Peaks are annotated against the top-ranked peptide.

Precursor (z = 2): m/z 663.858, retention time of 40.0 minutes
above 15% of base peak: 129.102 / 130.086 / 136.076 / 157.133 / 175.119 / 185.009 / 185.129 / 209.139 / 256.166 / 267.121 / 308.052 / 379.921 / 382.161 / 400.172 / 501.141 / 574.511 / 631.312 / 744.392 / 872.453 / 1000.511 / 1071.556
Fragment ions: 185.129: b2, 256.166: b3, 872.453: y7, 631.312: y5, 744.392: y6, 157.133: a2, 175.119: y1, 1000.511: y8, 1071.556: y9
Suggested sequence: ALAAQQLAEQQR [99%]
PTMs: none; Formula: C55H95N19O19; Bonds covered: 7 of 11; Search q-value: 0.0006; Observed mass: 1325.701 Da; Residues whose order the peaks leave open: A1-L2, A8-Q11

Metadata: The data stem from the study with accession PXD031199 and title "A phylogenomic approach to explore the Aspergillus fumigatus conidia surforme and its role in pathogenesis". Recorded for this sample: material: conidial surface peptides (trypsin shaving); medium: potato dextrose agar. Proteolysis: trypsin. These spectra were measured on Q Exactive HF.